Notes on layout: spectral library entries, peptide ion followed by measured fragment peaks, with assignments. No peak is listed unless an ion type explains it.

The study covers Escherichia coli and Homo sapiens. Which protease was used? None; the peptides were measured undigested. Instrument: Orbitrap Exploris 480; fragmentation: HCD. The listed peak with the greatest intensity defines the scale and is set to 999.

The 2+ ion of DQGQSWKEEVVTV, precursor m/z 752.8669
[
m=118.086;h=102 "y1"
m=159.092;h=127 "immonium W"
m=201.124;h=439 "y2-H2O"
m=219.134;h=999 "y2"
m=227.067;h=99 "b2-NH3"
m=244.093;h=366 "b2"
m=300.194;h=62 "y3-H2O"
m=301.114;h=86 "b3"
m=429.174;h=78 "b4"
m=486.258;h=88 "int KEEV"
m=516.204;h=70 "b5"
m=544.735;h=126 "b9 2+"
m=594.273;h=68 "b10 2+"
m=959.430;h=130 "b8"
m=1088.466;h=441 "b9"
m=1170.516;h=63 "b10-NH3"
m=1187.535;h=445 "b10"
m=1286.605;h=132 "b11"
]
ID confidence: confident, 99%

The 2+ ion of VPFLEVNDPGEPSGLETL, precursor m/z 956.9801
[
m=120.081;h=557 "immonium F"
m=132.102;h=224 "y1"
m=143.118;h=147 "int GL-CO"
m=167.081;h=126 "int PS-H2O"
m=169.134;h=133 "a2"
m=171.113;h=197 "int GL"
m=185.093;h=213 "int PS"
m=197.129;h=173 "b2"
m=213.087;h=160 "int DP"
m=215.140;h=173 "y2-H2O"
m=224.103;h=347 "int PSG-H2O"
m=231.097;h=125 "int ET"
m=233.150;h=423 "y2"
m=242.114;h=352 "int PSG"
m=243.137;h=107 "int LE"
m=245.128;h=120 "int PF"
m=284.125;h=162 "int PGE"
m=355.199;h=264 "int PSGL"
m=358.215;h=118 "int PFL"
m=456.248;h=98 "int LEVN"
m=457.282;h=108 "b4"
m=484.241;h=556 "int PSGLE"
m=487.257;h=244 "int PFLE"
m=585.289;h=216 "int PSGLET"
m=586.325;h=485 "b5"
m=685.395;h=259 "b6"
m=698.373;h=247 "y7-H2O"
m=700.371;h=108 "int PFLEVN"
m=716.385;h=756 "y7"
m=799.439;h=188 "b7"
m=914.463;h=999 "b8"
m=981.496;h=115 "y10-H2O"
m=999.502;h=161 "y10"
m=1068.535;h=170 "b10"
m=1179.569;h=100 "b11-H2O"
m=1180.569;h=119 "b11-H2O isotope"
m=1197.582;h=759 "b11"
]
ID confidence: confident, 99%

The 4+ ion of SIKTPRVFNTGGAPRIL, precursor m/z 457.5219
[
m=120.081;h=935 "immonium F"
m=132.102;h=187 "y1"
m=173.129;h=516 "a2"
m=201.123;h=182 "b2"
m=249.674;h=184 "y4 2+"
m=465.281;h=85 "b8 2+"
m=498.341;h=999 "y4"
m=510.299;h=157 "b5-NH3"
m=513.296;h=81 "b9-H2O 2+"
m=522.302;h=254 "b9 2+"
m=563.817;h=106 "b10-H2O 2+"
m=621.341;h=87 "b12-NH3 2+"
m=626.401;h=349 "y6"
m=629.848;h=111 "b12 2+"
m=683.424;h=138 "b6"
]
ID confidence: confident, 99%

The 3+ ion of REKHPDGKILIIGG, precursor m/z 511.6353
[
m=110.071;h=357 "immonium H"
m=133.061;h=271 "y2"
m=171.113;h=154 "int IG"
m=186.124;h=75 "int GK"
m=199.180;h=286 "int IL-CO"
m=227.176;h=147 "int IL"
m=246.145;h=226 "y3"
m=267.151;h=233 "b4-H2O 2+"
m=286.151;h=72 "b2"
m=382.195;h=96 "b6 2+"
m=414.247;h=159 "b3"
m=474.753;h=145 "b8 2+"
m=522.292;h=267 "b9-H2O 2+"
m=523.307;h=167 "a4"
m=531.296;h=580 "b9 2+"
m=533.298;h=121 "b4-H2O"
m=551.306;h=656 "b4"
m=578.835;h=77 "b10-H2O 2+"
m=579.333;h=89 "b10-H2O 2+ isotope"
m=587.838;h=999 "b10 2+"
m=624.371;h=136 "y12 2+"
m=644.381;h=795 "b11 2+"
m=763.391;h=89 "b6"
]
ID confidence: confident, 99%